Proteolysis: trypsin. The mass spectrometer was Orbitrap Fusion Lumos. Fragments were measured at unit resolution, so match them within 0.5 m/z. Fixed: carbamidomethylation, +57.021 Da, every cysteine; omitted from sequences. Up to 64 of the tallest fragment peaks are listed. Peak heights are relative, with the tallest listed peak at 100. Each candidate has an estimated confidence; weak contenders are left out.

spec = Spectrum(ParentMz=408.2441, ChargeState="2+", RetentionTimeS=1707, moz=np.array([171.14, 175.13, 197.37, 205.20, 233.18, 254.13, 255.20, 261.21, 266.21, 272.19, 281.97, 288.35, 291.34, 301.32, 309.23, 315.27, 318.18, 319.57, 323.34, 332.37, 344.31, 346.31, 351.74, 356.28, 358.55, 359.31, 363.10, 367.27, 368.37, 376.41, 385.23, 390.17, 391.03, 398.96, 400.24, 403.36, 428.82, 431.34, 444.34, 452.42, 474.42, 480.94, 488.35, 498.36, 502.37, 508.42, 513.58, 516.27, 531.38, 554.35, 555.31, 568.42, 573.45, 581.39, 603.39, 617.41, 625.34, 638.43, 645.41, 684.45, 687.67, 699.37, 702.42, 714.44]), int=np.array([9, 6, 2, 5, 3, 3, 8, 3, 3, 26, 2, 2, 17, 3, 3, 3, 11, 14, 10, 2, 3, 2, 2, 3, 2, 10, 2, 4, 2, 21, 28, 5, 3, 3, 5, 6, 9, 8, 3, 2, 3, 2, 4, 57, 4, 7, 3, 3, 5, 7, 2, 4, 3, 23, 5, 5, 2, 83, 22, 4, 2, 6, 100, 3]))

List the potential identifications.
IGM[+15.9949]LIPR
P(correct): 99%

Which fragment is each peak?
175.13: y1; 272.19: y2; 385.23: y3; 498.36: y4; 645.41: y5; 323.34: y5 2+; 702.42: y6; 171.14: b2; 318.18: b3; 431.34: b4; 255.20: y2-NH3; 367.27: y3-H2O